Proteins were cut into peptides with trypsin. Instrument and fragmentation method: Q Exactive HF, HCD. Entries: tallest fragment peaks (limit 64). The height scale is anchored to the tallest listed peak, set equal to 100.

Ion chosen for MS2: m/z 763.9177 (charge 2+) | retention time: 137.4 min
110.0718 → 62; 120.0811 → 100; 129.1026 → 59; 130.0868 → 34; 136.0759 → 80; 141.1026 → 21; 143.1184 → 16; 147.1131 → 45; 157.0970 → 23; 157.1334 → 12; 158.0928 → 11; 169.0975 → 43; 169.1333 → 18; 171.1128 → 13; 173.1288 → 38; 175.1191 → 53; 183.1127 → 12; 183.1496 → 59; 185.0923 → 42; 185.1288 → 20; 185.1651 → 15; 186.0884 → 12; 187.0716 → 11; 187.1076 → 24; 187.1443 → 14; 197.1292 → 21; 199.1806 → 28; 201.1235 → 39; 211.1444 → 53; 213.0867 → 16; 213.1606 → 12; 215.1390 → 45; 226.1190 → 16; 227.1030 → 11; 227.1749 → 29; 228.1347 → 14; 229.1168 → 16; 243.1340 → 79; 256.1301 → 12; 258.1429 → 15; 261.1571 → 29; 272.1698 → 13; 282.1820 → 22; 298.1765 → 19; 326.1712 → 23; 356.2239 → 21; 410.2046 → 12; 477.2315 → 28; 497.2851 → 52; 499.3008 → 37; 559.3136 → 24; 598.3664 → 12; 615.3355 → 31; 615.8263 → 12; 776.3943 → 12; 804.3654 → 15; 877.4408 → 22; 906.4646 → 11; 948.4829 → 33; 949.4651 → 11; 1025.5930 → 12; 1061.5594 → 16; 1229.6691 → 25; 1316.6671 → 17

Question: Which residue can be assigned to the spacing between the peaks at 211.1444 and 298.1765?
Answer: Difference 87.0321, in line with serine (S) (residue mass 87.0320).

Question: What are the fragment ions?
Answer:
  147.11 y1
  261.16 y2
  477.23 y4
  776.39 y6
  877.44 y7
  948.48 y8
  1061.56 y9
  1229.67 y11
  615.34 y11 2+
  1316.67 y12
  211.14 b2
  298.18 b3
  129.10 y1-H2O
  130.09 y1-NH3
  183.15 a2
  256.13 internal-SPA
  282.18 internal-PAL

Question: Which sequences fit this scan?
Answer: IPSPALATWISENK - confident

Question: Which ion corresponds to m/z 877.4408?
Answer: m/z 877.4408 is due to y7, that is, the last 7 residues (TWISENK), charge 1+.